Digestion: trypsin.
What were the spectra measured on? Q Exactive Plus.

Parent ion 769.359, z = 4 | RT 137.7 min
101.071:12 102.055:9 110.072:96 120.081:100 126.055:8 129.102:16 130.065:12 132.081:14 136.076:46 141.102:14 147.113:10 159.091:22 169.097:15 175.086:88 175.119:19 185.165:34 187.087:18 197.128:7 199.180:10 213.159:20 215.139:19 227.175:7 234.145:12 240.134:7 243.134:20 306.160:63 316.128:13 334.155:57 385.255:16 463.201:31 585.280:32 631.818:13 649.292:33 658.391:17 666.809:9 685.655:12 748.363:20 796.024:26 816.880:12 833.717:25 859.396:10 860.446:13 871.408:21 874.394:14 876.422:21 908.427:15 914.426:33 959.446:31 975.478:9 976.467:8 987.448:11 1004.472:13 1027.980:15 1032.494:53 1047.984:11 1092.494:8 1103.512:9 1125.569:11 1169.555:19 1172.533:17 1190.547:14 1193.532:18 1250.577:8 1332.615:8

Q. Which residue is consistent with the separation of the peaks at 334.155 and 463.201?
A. It works out to 129.046, which fits glutamate (E) (residue mass 129.043).

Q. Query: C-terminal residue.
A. Arginine, symbol R.

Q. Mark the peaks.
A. immonium F at 120.08; immonium H at 110.07; a2 at 306.16; b2 at 334.16; y9 at 1032.49; immonium Y at 136.08; y25^3 at 914.43; y10^2 at 585.28; y18^2 at 959.45; b3 at 463.20; y22^3 at 796.02; y23^3 at 833.72; immonium W at 159.09; y24^3 at 871.41; internal EI at 243.13; internal EI-28 at 215.14; y10 at 1169.56; y1 at 175.12; y22^2 at 1193.53; y5 at 658.39; y19^2 at 1027.98; y16^2 at 874.39; y7 at 860.45; internal WE at 316.13; y19^3 at 685.66; y15^2 at 816.88; immonium Q at 101.07; internal II-28 at 199.18; y8 at 975.48; immonium E at 102.06; y11^2 at 666.81; y11 at 1332.62; y20^2 at 1092.49; internal II at 227.18

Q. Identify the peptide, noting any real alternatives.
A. {"FWEIISDEHGIDATGAYHGDSDLQLER": 0.99}

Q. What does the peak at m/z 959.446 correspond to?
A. The m/z 959.446 peak is y18^2, meaning the last 18 residues (GIDATGAYHGDSDLQLER), charge 2+.